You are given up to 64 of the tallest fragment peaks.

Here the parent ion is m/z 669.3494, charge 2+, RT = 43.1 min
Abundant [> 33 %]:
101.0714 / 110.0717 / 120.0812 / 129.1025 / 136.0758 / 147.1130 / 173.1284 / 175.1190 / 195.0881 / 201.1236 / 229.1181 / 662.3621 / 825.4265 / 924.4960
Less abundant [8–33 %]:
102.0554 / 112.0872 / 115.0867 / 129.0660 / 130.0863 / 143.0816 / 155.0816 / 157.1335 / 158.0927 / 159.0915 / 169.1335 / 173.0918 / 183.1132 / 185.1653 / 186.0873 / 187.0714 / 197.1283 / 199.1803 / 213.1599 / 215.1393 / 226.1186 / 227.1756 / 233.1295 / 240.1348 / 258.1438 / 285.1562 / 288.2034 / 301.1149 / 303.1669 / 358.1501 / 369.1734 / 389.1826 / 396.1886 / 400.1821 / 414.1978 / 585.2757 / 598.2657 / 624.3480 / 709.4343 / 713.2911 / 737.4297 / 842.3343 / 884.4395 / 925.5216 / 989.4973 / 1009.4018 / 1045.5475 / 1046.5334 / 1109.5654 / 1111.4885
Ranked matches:
  LDGQVYPYQVR | secure
Modifications: none
Calculated monoisotopic mass: 1336.6776 Da
Explained intensity: 44%
Protein: Uncharacterized protein (PANT1444_LOCUS12319, A0A7S0ERR7)
Residues: 41-51
Species: Phaeocystis antarctica
Precursor neutral mass: 1336.684 Da
Residues the ladder does not order: L1-D2, G3-Q4, P7-V10
What each peak is: imm. Q = 101.0714, imm. R-NH3 = 112.0872, imm. Y = 136.0758, y1-NH3+ = 158.0927, y1+ = 175.1190, a2+ = 201.1236, b2+ = 229.1181, a3+ = 258.1438, internal GQV = 285.1562, internal DGQ = 301.1149, internal PYQ = 389.1826, b4-H2O+ = 396.1886, internal DGQV = 400.1821, b4+ = 414.1978, y5+ = 662.3621, y6+ = 825.4265, y7+ = 924.4960, y9+ = 1109.5654

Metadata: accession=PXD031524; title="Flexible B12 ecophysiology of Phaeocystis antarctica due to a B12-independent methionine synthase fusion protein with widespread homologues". Source species: Phaeocystis antarctica. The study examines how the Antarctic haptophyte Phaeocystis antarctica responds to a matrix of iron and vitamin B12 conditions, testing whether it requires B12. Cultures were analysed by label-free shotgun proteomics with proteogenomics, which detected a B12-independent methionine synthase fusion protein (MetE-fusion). For digestion, trypsin was used. The peptides were measured on Q Exactive.